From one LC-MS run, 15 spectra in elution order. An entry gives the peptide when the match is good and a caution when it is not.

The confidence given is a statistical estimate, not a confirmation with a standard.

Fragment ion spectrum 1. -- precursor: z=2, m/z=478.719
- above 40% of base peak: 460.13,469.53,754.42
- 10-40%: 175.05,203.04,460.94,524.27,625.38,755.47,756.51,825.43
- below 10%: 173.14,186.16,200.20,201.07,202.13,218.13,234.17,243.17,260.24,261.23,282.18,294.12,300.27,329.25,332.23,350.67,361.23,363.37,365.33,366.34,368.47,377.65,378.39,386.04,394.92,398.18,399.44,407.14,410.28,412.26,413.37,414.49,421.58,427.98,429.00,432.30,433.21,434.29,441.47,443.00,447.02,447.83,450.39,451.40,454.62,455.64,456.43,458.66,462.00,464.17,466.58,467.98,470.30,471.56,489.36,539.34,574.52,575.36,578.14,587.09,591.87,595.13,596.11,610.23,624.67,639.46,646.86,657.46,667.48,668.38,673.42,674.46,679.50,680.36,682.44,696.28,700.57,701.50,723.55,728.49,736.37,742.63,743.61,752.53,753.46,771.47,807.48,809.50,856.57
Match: MAETYWR
Chance of being right: 99%
Formula: C43H61N11O12S; Explained intensity: 46%
Fragment assignments: {"parent-H2O 2+": 469.53, "y5": 754.42, "y4": 625.38, "y5 13C": 755.47, "y6": 825.43, "y3": 524.27, "b2": 203.04, "y1 or a2": 175.05, "y2": 361.23, "b3": 332.23, "b4": 433.21, "y5-H2O": 736.37}

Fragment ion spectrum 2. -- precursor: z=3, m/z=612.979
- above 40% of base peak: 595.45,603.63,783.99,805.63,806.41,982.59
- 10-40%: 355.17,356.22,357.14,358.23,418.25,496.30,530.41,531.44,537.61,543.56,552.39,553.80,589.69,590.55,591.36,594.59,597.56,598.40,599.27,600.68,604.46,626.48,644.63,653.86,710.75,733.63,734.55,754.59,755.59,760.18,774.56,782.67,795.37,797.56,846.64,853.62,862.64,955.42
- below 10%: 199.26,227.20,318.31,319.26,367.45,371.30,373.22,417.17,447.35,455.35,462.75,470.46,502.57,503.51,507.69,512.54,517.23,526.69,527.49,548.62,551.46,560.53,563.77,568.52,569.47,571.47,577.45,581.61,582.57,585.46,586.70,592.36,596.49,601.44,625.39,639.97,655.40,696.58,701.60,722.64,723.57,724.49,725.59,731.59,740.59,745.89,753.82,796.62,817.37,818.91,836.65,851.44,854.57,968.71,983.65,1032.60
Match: YDKEVVAGEDSLIVN(+0.98)GK
Chance of being right: 95%
Formula: C80H129N19O30; Explained intensity: 22%
Fragment assignments: {"b7": 805.63, "y5": 531.44, "b6": 734.55, "b11 2+": 597.56, "y4": 418.25, "y11 2+": 552.39, "y8": 846.64, "y6": 644.63, "b13 2+": 710.75, "b14 2+": 760.18, "b8": 862.64, "b9 2+": 496.30, "y7": 731.59, "y3": 319.26, "y10": 1032.60, "b13-H2O 2+": 701.60, "b5 2+": 318.31}

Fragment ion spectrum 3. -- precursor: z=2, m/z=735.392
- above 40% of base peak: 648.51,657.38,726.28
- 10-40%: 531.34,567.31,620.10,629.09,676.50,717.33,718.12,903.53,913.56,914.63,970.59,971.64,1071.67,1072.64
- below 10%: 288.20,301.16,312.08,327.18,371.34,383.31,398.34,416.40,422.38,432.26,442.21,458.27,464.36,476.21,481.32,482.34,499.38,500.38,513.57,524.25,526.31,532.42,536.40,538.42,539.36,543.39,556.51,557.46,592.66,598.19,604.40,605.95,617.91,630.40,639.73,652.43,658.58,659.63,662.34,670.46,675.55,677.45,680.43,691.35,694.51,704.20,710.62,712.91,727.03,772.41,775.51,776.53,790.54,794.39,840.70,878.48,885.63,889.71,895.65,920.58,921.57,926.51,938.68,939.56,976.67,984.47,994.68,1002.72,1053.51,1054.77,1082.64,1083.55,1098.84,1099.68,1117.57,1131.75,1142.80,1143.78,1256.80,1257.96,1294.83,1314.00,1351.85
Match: IVNATGPWVDQLR isolated at M+1
Chance of being right: 90%
Formula: C66H105N19O19; Explained intensity: 44%
Fragment assignments: {"parent-H2O 2+": 726.28, "y8": 970.59, "y11 2+": 629.09, "y7": 913.56, "y9": 1071.67, "y8 13C": 971.64, "y7 13C": 914.63, "y4": 531.34, "y9 13C": 1072.64, "y11-H2O 2+": 620.10, "b6-NH3": 539.36, "y11": 1256.80, "b9": 938.68, "b6": 556.51, "b5": 499.38, "b6-H2O": 538.42, "y5": 630.40, "b5-H2O": 481.32, "y10": 1142.80, "y7-H2O": 895.65, "b9-NH3": 921.57, "y9 2+": 536.40, "y3": 416.40, "y4 13C": 532.42, "y11 13C": 1257.96, "b9-H2O": 920.58, "b12": 1294.83, "b9 13C": 939.56, "y10 13C": 1143.78, "b5 13C": 500.38}

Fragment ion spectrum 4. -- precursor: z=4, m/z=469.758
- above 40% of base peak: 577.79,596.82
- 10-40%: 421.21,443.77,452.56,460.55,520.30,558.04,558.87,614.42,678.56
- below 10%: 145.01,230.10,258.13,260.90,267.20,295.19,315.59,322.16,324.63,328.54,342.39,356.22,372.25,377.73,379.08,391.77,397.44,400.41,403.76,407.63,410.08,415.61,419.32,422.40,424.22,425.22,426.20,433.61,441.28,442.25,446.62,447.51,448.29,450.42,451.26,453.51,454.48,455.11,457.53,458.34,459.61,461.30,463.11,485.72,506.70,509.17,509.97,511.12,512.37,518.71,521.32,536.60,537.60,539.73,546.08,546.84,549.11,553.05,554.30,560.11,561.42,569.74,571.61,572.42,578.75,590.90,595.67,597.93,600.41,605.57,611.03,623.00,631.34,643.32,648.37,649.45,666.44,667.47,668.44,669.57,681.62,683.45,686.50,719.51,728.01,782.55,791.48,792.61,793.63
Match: EQHQIHMIPLQVVFR isolated at M+1
Chance of being right: 99%
Formula: C85H135N25O21S; Explained intensity: 26%
Fragment assignments: {"b7 2+ or b11 3+": 452.56, "b10 2+": 614.42, "y4": 520.30, "b11 2+": 678.56, "y3": 421.21, "b9 2+": 558.04, "b7-H2O 2+": 443.77, "y2": 322.16, "y4 13C": 521.32, "y5": 648.37, "y3 13C": 422.40}

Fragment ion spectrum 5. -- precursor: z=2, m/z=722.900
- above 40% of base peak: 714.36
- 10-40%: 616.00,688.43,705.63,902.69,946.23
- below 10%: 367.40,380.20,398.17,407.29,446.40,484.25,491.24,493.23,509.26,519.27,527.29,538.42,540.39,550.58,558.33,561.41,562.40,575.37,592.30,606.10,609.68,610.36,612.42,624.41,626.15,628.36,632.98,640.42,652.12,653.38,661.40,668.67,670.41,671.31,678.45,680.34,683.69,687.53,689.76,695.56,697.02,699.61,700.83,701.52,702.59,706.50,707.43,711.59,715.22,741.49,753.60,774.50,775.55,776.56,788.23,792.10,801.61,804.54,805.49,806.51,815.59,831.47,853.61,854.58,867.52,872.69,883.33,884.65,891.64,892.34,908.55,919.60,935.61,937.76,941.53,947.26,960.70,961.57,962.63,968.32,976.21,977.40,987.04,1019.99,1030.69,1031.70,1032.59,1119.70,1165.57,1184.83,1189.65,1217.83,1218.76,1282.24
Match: unknown

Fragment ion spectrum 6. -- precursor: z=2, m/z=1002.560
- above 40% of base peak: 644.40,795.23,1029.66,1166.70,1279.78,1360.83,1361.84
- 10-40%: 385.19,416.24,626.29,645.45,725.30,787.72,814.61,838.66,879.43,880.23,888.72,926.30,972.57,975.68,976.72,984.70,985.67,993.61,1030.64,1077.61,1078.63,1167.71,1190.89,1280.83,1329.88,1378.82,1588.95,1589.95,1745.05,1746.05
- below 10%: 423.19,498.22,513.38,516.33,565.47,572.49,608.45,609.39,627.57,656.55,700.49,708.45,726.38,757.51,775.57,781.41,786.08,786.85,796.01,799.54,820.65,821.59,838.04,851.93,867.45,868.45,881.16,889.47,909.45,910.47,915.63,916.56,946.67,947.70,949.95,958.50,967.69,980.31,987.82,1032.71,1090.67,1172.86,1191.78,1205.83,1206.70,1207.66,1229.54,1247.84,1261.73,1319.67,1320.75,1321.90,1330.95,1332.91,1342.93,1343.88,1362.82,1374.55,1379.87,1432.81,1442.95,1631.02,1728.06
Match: (+57.02)-STGLPLVLHGGTGIPTADIK
Chance of being right: 45%
Not ruled out: something else, probability 55%
Fragment assignments: {"b14": 1360.83, "y16 2+": 795.23, "b14 13C": 1361.84, "y6": 644.40, "y11": 1029.66, "y12": 1166.70, "y13": 1279.78, "b9": 975.68, "b18": 1745.05, "y18 2+": 880.23, "y12 13C": 1167.71, "b18 13C": 1746.05, "y13 13C": 1280.83, "y16 13C": 1589.95, "y16": 1588.95, "b6": 626.29, "y10": 972.57, "y11 13C": 1030.64, "y6 13C": 645.45, "parent-H2O 2+": 993.61, "y8": 814.61, "y14": 1378.82, "b9 13C": 976.72, "b8": 838.66, "b4": 416.24, "b7-NH3": 708.45, "y9": 915.63, "b13": 1247.84, "b10": 1032.71, "a9": 947.70, "b8-NH3": 821.59, "b6-NH3": 609.39, "y14 13C": 1379.87, "b8-H2O": 820.65, "y9 13C": 916.56, "b6-H2O": 608.45, "b14-H2O": 1342.93, "y7": 757.51, "b14-H2O 13C": 1343.88, "b5": 513.38, "y13-H2O": 1261.73}

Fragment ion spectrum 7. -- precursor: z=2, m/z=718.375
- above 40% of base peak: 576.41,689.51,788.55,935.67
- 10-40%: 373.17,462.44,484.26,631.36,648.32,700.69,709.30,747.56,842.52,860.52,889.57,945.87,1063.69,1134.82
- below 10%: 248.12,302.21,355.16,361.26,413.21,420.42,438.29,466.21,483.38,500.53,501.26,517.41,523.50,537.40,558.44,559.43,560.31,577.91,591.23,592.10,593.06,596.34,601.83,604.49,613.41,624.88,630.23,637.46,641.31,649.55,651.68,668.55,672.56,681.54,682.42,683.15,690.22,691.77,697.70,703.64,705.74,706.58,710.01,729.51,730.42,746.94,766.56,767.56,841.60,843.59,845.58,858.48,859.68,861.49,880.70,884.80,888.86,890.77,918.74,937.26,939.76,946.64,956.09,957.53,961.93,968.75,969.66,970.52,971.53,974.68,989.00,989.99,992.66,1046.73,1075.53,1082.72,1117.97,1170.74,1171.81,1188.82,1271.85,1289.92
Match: N(+0.98)GEAQFVINTLTK
Chance of being right: 98%
Formula: C63H102N16O22; Explained intensity: 62%
Fragment assignments: {"y8": 935.67, "y7": 788.55, "y6": 689.51, "y5": 576.41, "y9": 1063.69, "b8": 860.52, "parent-H2O 2+": 709.30, "b7": 747.56, "b6": 648.32, "y10": 1134.82, "y4": 462.44, "b4": 373.17, "b6-NH3": 631.36, "b8-H2O": 842.52, "b5-NH3": 484.26, "b5": 501.26, "b11": 1188.82, "b10": 1075.53, "b11-H2O": 1170.74, "b9": 974.68, "b3": 302.21, "b11-H2O 13C": 1171.81, "y5-H2O": 558.44, "b4-H2O": 355.16, "b8-H2O 13C": 843.59, "y3": 361.26, "b8 13C": 861.49, "b9-NH3": 957.53}

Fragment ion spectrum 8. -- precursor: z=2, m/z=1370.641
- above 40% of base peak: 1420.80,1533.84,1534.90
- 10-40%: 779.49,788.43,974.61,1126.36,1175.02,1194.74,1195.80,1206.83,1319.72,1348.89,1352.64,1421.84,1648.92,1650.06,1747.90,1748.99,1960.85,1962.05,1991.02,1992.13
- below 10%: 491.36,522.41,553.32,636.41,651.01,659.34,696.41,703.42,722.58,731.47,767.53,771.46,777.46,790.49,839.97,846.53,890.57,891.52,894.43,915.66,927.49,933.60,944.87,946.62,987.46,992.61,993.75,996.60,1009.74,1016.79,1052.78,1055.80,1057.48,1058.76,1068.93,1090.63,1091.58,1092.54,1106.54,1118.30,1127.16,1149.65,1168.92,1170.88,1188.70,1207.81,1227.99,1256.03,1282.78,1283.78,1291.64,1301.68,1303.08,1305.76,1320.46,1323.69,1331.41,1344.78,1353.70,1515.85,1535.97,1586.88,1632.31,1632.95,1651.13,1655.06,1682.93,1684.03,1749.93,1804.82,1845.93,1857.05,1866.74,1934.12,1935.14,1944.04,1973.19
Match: TGAGSDFLGWVDLPEHYDKEEFAR isolated at M+1
Chance of being right: 99%
Formula: C124H175N31O40; Explained intensity: 71%
Fragment assignments: {"y12": 1533.84, "y11": 1420.80, "y12 13C": 1534.90, "y18 2+": 1126.36, "y11 13C": 1421.84, "y6": 779.49, "y13": 1648.92, "y14": 1747.90, "y13 13C": 1650.06, "y14 13C": 1748.99, "b12": 1206.83, "y16": 1991.02, "y9": 1194.74, "b18 13C": 1962.05, "b18": 1960.85, "b13": 1319.72, "y16 13C": 1992.13, "b9-H2O": 788.43, "b10-H2O": 974.61, "b12-H2O": 1188.70, "y8": 1057.48, "b12 13C": 1207.81, "y21 2+": 1256.03, "y17 2+": 1052.78, "b13-H2O": 1301.68, "y15": 1934.12, "y7": 894.43, "b8-H2O": 731.47, "y15 13C": 1935.14, "b11": 1091.58, "y10-H2O": 1305.76, "b10": 992.61, "b16": 1682.93, "y12-H2O": 1515.85, "b16 13C": 1684.03, "y4": 522.41, "b17": 1845.93, "b10 13C": 993.75, "y10": 1323.69, "y12 2+": 767.53, "b7": 636.41, "b11 13C": 1092.54}

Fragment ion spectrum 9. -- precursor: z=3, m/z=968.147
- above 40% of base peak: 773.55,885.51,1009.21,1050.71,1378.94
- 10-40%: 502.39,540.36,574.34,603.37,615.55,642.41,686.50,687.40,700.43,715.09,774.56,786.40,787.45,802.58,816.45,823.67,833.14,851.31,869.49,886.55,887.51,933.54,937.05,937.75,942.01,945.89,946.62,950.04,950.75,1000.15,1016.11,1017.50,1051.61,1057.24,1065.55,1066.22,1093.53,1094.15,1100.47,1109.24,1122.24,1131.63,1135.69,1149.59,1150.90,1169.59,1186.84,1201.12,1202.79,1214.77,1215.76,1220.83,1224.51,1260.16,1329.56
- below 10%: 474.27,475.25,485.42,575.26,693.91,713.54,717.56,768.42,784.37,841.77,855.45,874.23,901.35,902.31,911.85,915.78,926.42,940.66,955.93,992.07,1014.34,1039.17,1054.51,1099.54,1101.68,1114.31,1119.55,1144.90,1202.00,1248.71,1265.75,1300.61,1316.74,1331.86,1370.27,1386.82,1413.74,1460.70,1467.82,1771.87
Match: SALLAFNPDQEAEANEANMLSAIQQVK
Chance of being right: 99%
Formula: C124H200N34O44S; Explained intensity: 41%
Fragment assignments: {"b26 2+": 1378.94, "b19 2+": 1009.21, "y7": 773.55, "b15 2+": 786.40, "y21 2+": 1150.90, "b22-H2O 2+": 1135.69, "y4": 502.39, "b23 2+": 1201.12, "y22 2+": 1224.51, "b20 2+": 1065.55, "y20 2+": 1093.53, "b25 2+": 1329.56, "y6": 686.50, "y11": 1202.79, "b16 2+": 851.31, "b21 2+": 1109.24, "b6": 603.37, "y5": 615.55, "b19-H2O 2+": 1000.15, "y10": 1131.63, "y9": 1017.50, "y15 2+": 823.67, "y7 13C": 774.56, "b7-NH3": 700.43, "b11-NH3": 1169.59, "b13": 1386.82, "b7": 717.56, "b17": 1771.87, "y12": 1331.86, "b22 2+": 1144.90, "b13 2+": 693.91}

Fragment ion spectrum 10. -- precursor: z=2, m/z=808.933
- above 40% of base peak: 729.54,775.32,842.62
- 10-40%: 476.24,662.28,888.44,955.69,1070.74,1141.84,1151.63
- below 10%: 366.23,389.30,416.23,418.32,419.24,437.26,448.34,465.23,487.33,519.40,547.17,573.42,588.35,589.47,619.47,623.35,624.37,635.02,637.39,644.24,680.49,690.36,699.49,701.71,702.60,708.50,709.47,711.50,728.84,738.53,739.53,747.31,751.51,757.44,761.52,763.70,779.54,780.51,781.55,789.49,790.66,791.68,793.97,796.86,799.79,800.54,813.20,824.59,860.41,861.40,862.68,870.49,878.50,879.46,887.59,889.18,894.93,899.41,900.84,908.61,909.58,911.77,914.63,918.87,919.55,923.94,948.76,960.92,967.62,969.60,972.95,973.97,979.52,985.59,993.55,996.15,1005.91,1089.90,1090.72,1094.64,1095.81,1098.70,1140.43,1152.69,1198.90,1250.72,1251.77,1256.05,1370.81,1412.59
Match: (+26.02)-YGDGGADLLPLTGLTK
Chance of being right: 90%
Explained intensity: 59%
Fragment assignments: {"y7": 729.54, "b8": 775.32, "y8": 842.62, "b7": 662.28, "b9": 888.44, "y10": 1070.74, "y9": 955.69, "b5": 476.24, "y11": 1141.84, "b6": 547.17, "b8-H2O": 757.44, "y5": 519.40, "b7-H2O": 644.24, "b9-H2O": 870.49, "b4": 419.24, "y4": 418.32, "b11": 1098.70, "y8-H2O": 824.59, "b10-H2O": 967.62, "y7-H2O": 711.50, "b10": 985.59, "y14": 1370.81}

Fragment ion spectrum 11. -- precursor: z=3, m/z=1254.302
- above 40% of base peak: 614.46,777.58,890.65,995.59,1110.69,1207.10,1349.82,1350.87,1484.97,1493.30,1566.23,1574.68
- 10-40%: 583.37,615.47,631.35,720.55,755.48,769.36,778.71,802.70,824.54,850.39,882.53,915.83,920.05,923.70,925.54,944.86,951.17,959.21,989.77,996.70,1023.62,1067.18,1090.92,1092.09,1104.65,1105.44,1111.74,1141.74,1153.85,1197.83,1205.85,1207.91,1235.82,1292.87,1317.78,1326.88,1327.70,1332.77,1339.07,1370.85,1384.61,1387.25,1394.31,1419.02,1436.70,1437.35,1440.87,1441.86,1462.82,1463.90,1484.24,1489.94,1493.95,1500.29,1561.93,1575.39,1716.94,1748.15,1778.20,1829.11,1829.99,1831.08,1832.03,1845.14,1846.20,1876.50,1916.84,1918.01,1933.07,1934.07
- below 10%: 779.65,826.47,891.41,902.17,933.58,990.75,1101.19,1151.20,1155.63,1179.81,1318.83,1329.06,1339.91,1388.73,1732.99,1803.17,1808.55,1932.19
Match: HMQN(+0.98)GVTLIDPMNTYISPDAVIGSDTVIYPGTVIK
Chance of being right: 85%
Not ruled out: HMQ(+0.98)NGVTLIDPMNTYISPDAVIGSDTVIYPGTVIK, probability 5%
The peaks do not settle the modification site.
Formula: C167H266N40O54S2; Explained intensity: 45%
Fragment assignments for the leading candidate: {"b29 2+": 1574.68, "y7": 777.58, "b10": 1110.69, "y13": 1349.82, "y8": 890.65, "y6": 614.46, "y13 13C": 1350.87, "b9": 995.59, "y12": 1292.87, "b16": 1829.99, "y18 13C": 1846.20, "b16 13C": 1831.08, "y7 13C": 778.71, "y9": 989.77, "y18": 1845.14, "b22-H2O 2+": 1197.83, "b7": 769.36, "y6 13C": 615.47, "b10 13C": 1111.74, "y11": 1205.85, "b16 2+": 915.83, "b8": 882.53, "b15": 1716.94, "y14": 1462.82, "y13-NH3": 1332.77, "b9 13C": 996.70, "b17 2+": 959.21, "y21 2+": 1104.65, "y17": 1748.15, "y15": 1561.93, "y19": 1932.19, "y9 13C": 990.75}

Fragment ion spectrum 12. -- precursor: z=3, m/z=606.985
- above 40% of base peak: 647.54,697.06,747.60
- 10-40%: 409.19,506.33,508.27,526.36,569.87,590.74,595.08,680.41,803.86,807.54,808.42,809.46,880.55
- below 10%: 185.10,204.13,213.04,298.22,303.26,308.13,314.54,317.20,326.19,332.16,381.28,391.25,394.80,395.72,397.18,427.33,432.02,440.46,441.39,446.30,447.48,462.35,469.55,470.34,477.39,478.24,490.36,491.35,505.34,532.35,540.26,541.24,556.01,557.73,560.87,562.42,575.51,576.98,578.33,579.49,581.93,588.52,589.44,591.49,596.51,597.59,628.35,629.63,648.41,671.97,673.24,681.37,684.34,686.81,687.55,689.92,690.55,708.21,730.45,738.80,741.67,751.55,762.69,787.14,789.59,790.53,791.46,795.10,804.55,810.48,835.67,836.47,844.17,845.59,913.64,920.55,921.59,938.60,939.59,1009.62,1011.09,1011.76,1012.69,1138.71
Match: (+26.02)-EGLTVLEYFISTHGAR
Chance of being right: 80%
Not ruled out: something else, probability 20%
Fragment assignments: {"y13 2+": 747.60, "y11 2+": 647.54, "y12 2+": 697.06, "y10 2+": 590.74, "b5-H2O": 508.27, "b4-H2O": 409.19, "b5 or y9 2+": 526.36, "y14 2+": 803.86, "b2": 213.04, "b4": 427.33, "y6": 628.35, "a3": 298.22, "b3": 326.19, "y5": 541.24, "y3": 303.26}

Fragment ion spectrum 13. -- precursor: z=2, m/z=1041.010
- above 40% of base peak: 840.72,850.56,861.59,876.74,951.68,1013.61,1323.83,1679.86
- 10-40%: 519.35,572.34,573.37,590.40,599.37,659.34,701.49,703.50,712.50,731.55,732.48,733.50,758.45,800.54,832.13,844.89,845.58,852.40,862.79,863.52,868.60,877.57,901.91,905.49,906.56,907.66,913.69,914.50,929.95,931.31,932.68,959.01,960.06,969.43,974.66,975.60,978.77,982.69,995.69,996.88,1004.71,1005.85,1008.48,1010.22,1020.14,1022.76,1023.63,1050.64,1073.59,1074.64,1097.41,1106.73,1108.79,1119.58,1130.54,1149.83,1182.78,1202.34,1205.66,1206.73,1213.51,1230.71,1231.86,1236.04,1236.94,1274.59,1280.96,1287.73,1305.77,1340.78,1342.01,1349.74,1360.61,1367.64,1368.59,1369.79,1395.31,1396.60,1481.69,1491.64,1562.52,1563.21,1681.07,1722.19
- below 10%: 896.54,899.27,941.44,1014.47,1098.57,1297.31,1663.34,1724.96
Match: (+26.02)-FGEPSDVSSVVTFLASEGAR
Chance of being right: 90%
Explained intensity: 29%
Fragment assignments: {"y13": 1323.83, "y9": 951.68, "y17 2+": 861.59, "b10-H2O": 1013.61, "y8": 850.56, "y5": 519.35, "y10": 1050.64, "y7": 703.50, "y6": 590.40, "b11": 1130.54, "b6": 659.34, "b8": 845.58, "b7": 758.45, "y11": 1149.83, "y6-NH3": 573.37, "y13-H2O": 1305.77, "y6-H2O": 572.34, "b10-H2O 13C": 1014.47}

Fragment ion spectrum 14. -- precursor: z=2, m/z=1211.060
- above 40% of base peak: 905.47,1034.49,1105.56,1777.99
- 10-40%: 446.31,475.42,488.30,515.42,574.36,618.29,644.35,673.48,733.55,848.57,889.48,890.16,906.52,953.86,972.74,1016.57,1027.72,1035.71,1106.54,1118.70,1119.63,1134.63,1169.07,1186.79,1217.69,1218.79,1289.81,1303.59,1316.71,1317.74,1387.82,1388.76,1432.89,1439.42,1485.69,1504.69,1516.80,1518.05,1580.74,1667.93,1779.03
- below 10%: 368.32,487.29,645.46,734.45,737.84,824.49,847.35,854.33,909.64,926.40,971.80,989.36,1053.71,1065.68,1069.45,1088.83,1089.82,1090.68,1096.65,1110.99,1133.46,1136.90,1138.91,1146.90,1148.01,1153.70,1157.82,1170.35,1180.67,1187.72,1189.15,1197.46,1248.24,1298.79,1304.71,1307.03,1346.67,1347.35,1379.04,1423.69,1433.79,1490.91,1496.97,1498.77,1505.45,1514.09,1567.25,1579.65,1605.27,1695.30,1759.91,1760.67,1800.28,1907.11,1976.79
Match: (+26.02)-ILDFEPTFEVVAEGDDGDEAAR
Chance of being right: 90%
Explained intensity: 65%
Fragment assignments: {"y11": 1105.56, "y9": 905.47, "y17": 1777.99, "y10": 1034.49, "b9": 1118.70, "b5": 644.35, "b12": 1387.82, "b11": 1316.71, "y17 13C": 1779.03, "y11 13C": 1106.54, "b10": 1217.69, "y13": 1303.59, "b9 13C": 1119.63, "b11 13C": 1317.74, "y7": 733.55, "b13": 1516.80, "y14": 1432.89, "y8": 848.57, "y10-H2O": 1016.57, "y19 2+": 1027.72, "b12 13C": 1388.76, "y6": 618.29, "y17 2+": 889.48, "b4": 515.42, "y4": 446.31, "y9 13C": 906.52, "y15 13C": 1580.74, "b10 13C": 1218.79, "y15": 1579.65, "b13-H2O": 1498.77, "b7-H2O": 824.49, "y13 13C": 1304.71, "b8": 989.36, "b3": 368.32, "b11-H2O": 1298.79, "a9": 1090.68, "y17-H2O": 1759.91, "y7 13C": 734.45, "b5 13C": 645.46, "y14 13C": 1433.79, "a4": 487.29, "y18": 1907.11}

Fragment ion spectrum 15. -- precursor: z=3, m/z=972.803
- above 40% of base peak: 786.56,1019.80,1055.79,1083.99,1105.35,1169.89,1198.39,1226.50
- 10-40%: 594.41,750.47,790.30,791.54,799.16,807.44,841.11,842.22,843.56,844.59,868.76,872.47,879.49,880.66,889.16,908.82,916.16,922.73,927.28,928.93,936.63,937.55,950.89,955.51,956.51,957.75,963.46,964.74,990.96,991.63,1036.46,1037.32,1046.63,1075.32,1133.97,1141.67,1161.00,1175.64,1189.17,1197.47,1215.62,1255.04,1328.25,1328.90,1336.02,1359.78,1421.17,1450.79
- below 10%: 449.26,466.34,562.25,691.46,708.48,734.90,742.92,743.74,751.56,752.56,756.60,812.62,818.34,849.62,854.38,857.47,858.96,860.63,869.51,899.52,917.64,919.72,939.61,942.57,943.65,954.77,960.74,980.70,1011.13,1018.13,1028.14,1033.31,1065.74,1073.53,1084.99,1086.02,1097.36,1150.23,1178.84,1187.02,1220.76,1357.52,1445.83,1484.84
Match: (+57.02)-GFGFIEVEGQDDVFVHFSAIQGEGFK
Chance of being right: 70%
Not ruled out: something else, probability 30%
Fragment assignments: {"y21 2+": 1169.89, "y22 2+": 1226.50, "y20 2+": 1105.35, "y19 2+": 1055.79, "y24 2+": 1328.25, "y15 2+": 841.11, "b17 2+ or y18 2+": 990.96, "b7": 807.44, "y9 or b8": 936.63, "b13": 1450.79, "y11": 1220.76, "b4": 466.34, "b6": 708.48, "b16 2+": 917.64}

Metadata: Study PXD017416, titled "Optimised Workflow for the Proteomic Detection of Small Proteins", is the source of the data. Organism: Bacillus subtilis subsp. subtilis str. 168. Proteins were subjected to digestion with trypsin. Frag. method: CID. Fragments were measured at unit resolution, so match them within 0.5 m/z.